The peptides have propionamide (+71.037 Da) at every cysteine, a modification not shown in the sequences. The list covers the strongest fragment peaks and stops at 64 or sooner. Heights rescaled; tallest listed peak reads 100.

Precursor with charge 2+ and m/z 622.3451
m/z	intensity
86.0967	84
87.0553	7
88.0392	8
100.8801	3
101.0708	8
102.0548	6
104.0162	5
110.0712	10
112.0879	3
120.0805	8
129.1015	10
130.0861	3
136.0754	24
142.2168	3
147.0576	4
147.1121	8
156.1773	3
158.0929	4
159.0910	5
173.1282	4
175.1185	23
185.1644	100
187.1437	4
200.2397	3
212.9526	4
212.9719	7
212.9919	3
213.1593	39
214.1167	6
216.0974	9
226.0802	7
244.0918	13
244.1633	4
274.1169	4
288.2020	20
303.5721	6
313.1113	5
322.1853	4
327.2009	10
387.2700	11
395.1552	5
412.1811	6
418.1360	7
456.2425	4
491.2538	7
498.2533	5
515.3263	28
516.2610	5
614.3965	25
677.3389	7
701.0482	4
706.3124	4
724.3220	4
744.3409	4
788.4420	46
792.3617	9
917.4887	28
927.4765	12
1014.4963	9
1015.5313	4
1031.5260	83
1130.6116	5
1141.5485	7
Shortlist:
  LVNECVQVLR (0.99)
Monoisotopic mass: 1242.6754 Da
Precursor error: +0.2 ppm
Intensity explained: 72%
Bonds covered: 8 of 9
Order taken from the database: L1-V2
Peak labels: y_1 +R 175.1185, y_2 +L 288.2020, y_3 +V 387.2700, y_4 +Q 515.3263, y_5 +V 614.3965, y_6 +C 788.4420, y_7 +E 917.4887, y_8 +N 1031.5260, y_8(2+) 516.2610, b_2 +LV 213.1593, b_3 +N 327.2009, b_4 +E 456.2425, y_1-NH3 158.0929, y_8-NH3 1014.4963, a_2 185.1644, int(VN) 214.1167, int(NE-CO) 216.0974, int(NE-H2O) 226.0802, int(NE) 244.0918, int(NEC) 418.1360, L/I immonium 86.0967, N immonium 87.0553, Q immonium 101.0708, E immonium 102.0548, R-NH3 immonium 112.0879

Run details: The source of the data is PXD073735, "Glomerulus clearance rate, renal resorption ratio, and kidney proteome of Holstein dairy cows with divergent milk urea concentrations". The sample comes from Bos taurus. Experimental condition: strain: German Holstein; material: kidney cortex and medulla; medium: total mixed ration, 15% crude protein. Enzyme: trypsin. The mass spectrometer used for acquisition was Q Exactive HF.